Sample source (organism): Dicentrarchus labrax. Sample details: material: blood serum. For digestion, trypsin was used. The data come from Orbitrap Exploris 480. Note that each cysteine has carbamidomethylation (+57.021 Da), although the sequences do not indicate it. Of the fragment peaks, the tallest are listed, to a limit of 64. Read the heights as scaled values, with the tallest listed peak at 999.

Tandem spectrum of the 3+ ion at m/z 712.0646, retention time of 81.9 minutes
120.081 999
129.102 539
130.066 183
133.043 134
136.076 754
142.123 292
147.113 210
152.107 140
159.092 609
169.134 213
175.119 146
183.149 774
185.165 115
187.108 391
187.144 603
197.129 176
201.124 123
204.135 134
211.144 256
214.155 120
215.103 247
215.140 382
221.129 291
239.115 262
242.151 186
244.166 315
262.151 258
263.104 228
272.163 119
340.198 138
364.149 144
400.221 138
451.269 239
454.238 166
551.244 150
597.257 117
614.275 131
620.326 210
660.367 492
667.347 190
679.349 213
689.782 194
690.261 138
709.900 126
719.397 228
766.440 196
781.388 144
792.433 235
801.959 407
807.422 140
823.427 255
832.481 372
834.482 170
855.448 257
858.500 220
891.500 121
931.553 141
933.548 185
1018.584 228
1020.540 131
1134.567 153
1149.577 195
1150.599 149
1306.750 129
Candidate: TGIQIVESPYIVSFKDIPK - good
Elemental formula: C100H160N22O29; Precursor mass error: -0.1 ppm; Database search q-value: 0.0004; From protein: Complement component c3b, tandem duplicate 1 (LOC127354096, A0A8C4GSL5); Location: 369-387; Measured neutral mass: 2133.172 Da
Peak annotations:
- 120.081: Imm-F
- 129.102: y1-H2O
- 136.076: Imm-Y
- 147.113: y1
- 244.166: y2
- 272.163: b3
- 400.221: b4
- 834.482: y7
- 933.548: y8
- 1306.750: y11
Further peaks fit a co-eluting peptide: EGGYSVIVSIGESK, charge 2, m/z 712.87; its peaks: y6 620.326, y7 719.397, y8 832.481, y9 931.553, y10 1018.584